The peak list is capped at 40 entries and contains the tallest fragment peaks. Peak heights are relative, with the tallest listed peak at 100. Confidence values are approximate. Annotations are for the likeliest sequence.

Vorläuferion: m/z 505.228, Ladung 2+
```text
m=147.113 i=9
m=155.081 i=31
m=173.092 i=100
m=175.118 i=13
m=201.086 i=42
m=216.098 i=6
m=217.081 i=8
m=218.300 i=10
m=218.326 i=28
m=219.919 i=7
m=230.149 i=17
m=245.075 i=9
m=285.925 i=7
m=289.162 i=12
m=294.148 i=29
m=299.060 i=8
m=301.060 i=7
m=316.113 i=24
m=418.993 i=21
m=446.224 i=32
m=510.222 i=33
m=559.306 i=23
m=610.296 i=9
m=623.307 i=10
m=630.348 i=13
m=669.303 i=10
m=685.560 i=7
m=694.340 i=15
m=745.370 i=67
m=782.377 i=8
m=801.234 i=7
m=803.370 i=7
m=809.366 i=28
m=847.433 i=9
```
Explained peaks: 147.113: y1, 173.092: a2, 201.086: b2, 217.081: int SE, 230.149: y2-CH4SO, 245.075: int ED, 294.148: y2, 316.113: b3, 446.224: y4-CH4SO, 510.222: y4, 559.306: y5-CH4SO, 623.307: y5, 630.348: y6-CH4SO, 694.340: y6, 745.370: y7-CH4SO, 809.366: y7
Proposed sequence: AEDALSEM[+15.9949]K (almost certain)
Molecular formula: C40H68N10O18S | Explained intensity: 69% | Cleavages seen: 6 of 8 | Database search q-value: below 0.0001 | Precursor neutral mass: 1008.441 Da

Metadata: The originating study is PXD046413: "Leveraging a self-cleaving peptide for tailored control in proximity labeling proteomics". The biological material was derived from Homo sapiens. Sample conditions: material: cells; extract: streptavidin pull-down of biotinylated proteins. Digestion enzyme: trypsin. Note that the instrument was Q Exactive HF. These are deconvoluted peaks, so an ion of higher charge, the precursor included, can appear at its 1+ m/z.